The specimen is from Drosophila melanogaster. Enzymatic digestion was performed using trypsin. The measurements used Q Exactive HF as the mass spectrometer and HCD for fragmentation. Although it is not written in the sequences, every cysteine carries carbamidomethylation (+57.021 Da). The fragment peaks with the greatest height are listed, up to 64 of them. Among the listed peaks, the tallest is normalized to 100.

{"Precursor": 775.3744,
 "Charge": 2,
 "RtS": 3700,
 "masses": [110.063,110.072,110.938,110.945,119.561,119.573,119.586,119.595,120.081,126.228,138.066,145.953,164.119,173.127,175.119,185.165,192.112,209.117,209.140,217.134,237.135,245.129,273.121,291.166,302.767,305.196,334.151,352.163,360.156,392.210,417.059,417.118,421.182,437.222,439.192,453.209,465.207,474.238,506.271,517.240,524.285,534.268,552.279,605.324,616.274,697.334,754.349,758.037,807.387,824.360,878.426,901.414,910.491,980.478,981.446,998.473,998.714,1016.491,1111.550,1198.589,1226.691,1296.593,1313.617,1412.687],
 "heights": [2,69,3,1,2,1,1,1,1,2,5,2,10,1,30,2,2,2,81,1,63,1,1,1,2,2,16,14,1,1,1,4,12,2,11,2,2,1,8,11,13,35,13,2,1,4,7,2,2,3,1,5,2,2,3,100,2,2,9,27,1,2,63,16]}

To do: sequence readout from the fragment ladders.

The precursor has m/z 775.3744 and charge 2+, which gives a neutral mass of 1548.734 Da.

y ladder, starting at 19.018 for water plus a proton, read from the C-terminus:
y1 175.119: +156.101 = R
y3 437.222: +262.103 = possibly D + F (order not shown)
y4 534.268: +97.046 = P
y5 697.334: +163.066 = Y
y6 754.349: +57.015 = G
y7 901.414: +147.065 = F
y8 998.473: +97.059 = P
y9 1111.550: +113.077 = L/I
y10 1198.589: +87.039 = S
y11 1313.617: +115.028 = D
y12 1412.687: +99.070 = V
From the end of the y ladder to the whole peptide (MH+): 137.05 = H

b ladder (N-terminus first), start = proton (1.007):
b2 237.135: +236.128 = possibly H + V (order not shown)
b3 352.163: +115.028 = D
b4 439.192: +87.029 = S
b5 552.279: +113.087 = L/I
b(n) 1016.491: +464.212 = a gap of unknown composition

Putting the steps together: HVDSLPFGYP{262.103}R. This is not a full sequence. I and L are not distinguished.

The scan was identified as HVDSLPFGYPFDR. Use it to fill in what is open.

262.103: FD, 262.095 by calculation
The whole peptide comes to 1548.736 Da, against 1548.734 measured.

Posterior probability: 99%
What each peak is: y8 (998.473); a2 (209.140); imm H (110.072); y11 (1313.617); b2 (237.135); y4 (534.268); y1 (175.119); y10 (1198.589); y12 (1412.687); b3-H2O (334.151); b3 (352.163); a5 (524.285); b5 (552.279); b4-H2O (421.182); y4-NH3 (517.240); b4 (439.192); y9 (1111.550); y6 (754.349); y7 (901.414); y5 (697.334); y8-NH3 (981.446); y8-H2O (980.478); b9 (1016.491); y3 (437.222); y11-NH3 (1296.593); internal PFD (360.156); internal PF-CO (217.134); internal PF (245.129); imm F (120.081); y2-NH3 (273.121)